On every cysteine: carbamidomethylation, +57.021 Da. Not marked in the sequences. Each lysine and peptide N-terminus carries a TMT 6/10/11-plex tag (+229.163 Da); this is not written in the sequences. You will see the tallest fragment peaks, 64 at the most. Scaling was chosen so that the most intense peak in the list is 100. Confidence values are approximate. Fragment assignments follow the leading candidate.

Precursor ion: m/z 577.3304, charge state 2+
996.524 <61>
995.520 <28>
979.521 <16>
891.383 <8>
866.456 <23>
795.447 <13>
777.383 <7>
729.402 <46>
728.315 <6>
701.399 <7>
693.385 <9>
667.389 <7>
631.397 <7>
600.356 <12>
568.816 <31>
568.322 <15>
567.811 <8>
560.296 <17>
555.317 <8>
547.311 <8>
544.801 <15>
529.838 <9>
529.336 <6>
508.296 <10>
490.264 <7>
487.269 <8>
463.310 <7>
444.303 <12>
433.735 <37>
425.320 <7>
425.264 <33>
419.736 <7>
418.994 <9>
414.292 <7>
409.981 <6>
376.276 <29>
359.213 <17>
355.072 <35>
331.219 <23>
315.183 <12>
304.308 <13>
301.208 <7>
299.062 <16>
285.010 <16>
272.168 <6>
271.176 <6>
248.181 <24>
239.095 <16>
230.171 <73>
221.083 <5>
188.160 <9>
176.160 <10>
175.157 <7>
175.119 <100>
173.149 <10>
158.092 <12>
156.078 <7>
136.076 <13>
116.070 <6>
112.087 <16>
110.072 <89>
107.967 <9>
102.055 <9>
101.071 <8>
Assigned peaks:
175.12  y1
425.26  y3
667.39  y5
795.45  y6
359.21  b1
487.27  b2
600.36  b3
729.40  b4
866.46  b5
433.74  b5²⁺
158.09  y1-NH3
271.18  y2-NH3
331.22  a1
701.40  a4
568.32  precursor-H2O²⁺
568.82  precursor-NH3²⁺
101.07  imm. Q
102.06  imm. E
110.07  imm. H
112.09  imm. R-NH3
230.17  tag ion
Top hit: EQLEHIR - tentative / EQIEHLR - tentative
Observed mass: 1152.646 Da

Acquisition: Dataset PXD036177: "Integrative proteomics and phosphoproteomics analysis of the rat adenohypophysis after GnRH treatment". Sample from Rattus norvegicus. Sample details: material: adenohypophysis; multiplexed conditions: negative control and GnRH (gonadorelin) treated. Proteins were cut into peptides with trypsin. Instrument: Q Exactive HF, HCD.